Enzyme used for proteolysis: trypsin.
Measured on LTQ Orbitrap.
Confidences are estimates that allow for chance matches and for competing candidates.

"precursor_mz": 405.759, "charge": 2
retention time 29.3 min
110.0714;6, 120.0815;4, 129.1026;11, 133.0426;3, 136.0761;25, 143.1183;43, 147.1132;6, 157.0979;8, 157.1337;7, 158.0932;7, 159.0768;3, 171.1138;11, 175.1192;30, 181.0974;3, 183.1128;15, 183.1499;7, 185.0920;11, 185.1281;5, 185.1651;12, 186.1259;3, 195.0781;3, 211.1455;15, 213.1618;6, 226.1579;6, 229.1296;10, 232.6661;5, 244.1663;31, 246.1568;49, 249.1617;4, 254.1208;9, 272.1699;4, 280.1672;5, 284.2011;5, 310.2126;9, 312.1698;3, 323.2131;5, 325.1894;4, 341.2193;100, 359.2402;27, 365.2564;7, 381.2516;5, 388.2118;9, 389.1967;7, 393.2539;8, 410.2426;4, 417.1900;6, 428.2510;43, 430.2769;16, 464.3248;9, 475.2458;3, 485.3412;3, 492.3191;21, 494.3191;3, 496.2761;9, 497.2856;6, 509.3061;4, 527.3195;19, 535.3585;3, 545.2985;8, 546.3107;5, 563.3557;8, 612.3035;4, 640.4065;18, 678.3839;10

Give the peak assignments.
147.1132 → y1
244.1663 → y2
341.2193 → y3
428.2510 → y4
527.3195 → y5
640.4065 → y6
171.1138 → b2
284.2011 → b3
129.1026 → y1-H2O
226.1579 → y2-H2O
410.2426 → y4-H2O
509.3061 → y5-H2O
365.2564 → b4-H2O
143.1183 → a2

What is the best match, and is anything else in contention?
GLIVSPPK (99%)

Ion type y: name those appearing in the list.
y1, y2, y3, y4, y5 and y6.

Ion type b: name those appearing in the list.
b2 and b3.

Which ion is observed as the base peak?
Peak m/z 341.2193 -> y3: the last 3 residues (PPK), charge 1+.